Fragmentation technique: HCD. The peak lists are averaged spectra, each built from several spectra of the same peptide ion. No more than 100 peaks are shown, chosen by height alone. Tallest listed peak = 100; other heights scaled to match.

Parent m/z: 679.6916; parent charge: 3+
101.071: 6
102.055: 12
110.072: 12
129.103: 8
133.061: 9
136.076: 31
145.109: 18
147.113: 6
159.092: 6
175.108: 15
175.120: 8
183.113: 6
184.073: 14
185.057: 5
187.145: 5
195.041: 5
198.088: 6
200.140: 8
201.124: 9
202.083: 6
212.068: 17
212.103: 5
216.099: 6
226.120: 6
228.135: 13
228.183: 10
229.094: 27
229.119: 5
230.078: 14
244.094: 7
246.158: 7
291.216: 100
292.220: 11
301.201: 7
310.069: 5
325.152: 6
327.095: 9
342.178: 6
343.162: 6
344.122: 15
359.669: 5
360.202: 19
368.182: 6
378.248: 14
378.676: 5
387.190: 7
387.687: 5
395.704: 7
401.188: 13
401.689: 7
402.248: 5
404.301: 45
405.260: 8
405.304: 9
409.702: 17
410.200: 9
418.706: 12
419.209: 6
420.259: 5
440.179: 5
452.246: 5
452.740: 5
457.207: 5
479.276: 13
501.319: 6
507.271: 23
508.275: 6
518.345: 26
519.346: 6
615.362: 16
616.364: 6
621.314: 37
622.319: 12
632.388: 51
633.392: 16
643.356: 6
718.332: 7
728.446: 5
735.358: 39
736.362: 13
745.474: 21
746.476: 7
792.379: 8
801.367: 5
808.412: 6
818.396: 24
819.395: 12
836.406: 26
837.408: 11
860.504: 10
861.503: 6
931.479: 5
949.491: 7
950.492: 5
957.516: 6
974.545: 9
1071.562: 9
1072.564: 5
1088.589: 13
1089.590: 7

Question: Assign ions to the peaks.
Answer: 291.22 y1; 404.30 y2; 518.35 y3; 632.39 y4; 745.47 y5; 860.50 y6; 974.55 y7; 1088.59 y8; 246.16 b1; 360.20 b2; 507.27 b3; 621.31 b4; 735.36 b5; 836.41 b6; 949.49 b7; 501.32 y3-NH3; 615.36 y4-NH3; 728.45 y5-NH3; 957.52 y7-NH3; 1071.56 y8-NH3; 643.36 y10-NH3^2; 718.33 b5-NH3; 818.40 b6-H2O; 931.48 b7-H2O; 479.28 a3; 808.41 a6; 198.09 internal NT-H2O; 200.14 internal LN-CO; 201.12 internal DI-CO; 202.08 internal ND-CO; 216.10 internal NT; 228.14 internal LN; 229.09 internal NN; 229.12 internal DI; 230.08 internal ND; 342.18 internal LNN; 343.16 internal NDI; 344.12 internal NND; 457.21 internal LNND; 145.11 whole tag; 292.22 y1 iso1; 405.30 y2 iso1; 508.28 b3 iso1; 519.35 y3 iso1; 616.36 y4-NH3 iso1; 622.32 b4 iso1; 633.39 y4 iso1; 736.36 b5 iso1; 746.48 y5 iso1; 819.40 b6-H2O iso1; 837.41 b6 iso1; 861.50 y6 iso1; 950.49 b7 iso1; 1072.56 y8-NH3 iso1; 1089.59 y8 iso1

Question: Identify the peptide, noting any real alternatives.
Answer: {"[iTRAQ4plex]-TNFNNTLNNDINNLK[iTRAQ4plex]": 0.99}

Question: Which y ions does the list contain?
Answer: y1, y2, y3, y4, y5, y6, y7 and y8.